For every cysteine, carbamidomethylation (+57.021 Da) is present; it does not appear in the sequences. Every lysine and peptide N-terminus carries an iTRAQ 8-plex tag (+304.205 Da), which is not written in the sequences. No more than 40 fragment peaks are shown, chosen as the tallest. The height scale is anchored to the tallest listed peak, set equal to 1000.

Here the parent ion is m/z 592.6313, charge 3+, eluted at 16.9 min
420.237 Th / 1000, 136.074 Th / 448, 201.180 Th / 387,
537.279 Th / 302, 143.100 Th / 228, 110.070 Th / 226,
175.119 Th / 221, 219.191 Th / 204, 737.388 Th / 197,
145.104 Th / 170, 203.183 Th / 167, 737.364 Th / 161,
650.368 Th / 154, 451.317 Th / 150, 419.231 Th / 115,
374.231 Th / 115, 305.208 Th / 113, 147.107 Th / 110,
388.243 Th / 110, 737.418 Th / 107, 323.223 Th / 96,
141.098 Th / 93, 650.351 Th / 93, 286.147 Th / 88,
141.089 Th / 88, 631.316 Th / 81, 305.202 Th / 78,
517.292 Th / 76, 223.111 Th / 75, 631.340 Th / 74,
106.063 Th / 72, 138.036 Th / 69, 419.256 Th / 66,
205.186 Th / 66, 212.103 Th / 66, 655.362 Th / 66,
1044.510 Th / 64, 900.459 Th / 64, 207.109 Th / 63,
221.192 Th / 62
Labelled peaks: y1 +R = 175.119; y4 +SFQ = 537.279; y5 +I = 650.368; y6 +S = 737.388; y7 +Y = 900.459; y9 +GS = 1044.510; b1 +D = 420.237; b2 +P = 517.292; b3 +N = 631.340; y2-NH3 = 286.147; internal-PN = 212.103; imm. Y = 136.074
Top candidate: DPNTGSYSISFQR
Match confidence: confident
Modified residues: only the fixed ones | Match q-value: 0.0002 | Neutral mass: 1774.872 Da

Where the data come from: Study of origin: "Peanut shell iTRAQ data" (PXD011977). Taxon: Arachis hypogaea. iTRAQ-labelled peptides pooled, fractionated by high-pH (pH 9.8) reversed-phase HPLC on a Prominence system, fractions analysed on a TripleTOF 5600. The sample: run type: fraction series; material: shell; extract: high-pH reversed-phase peptide fraction; itraq channels: mixed treatment conditions. Protein digestion was performed with trypsin. Instrument of acquisition: TripleTOF 5600.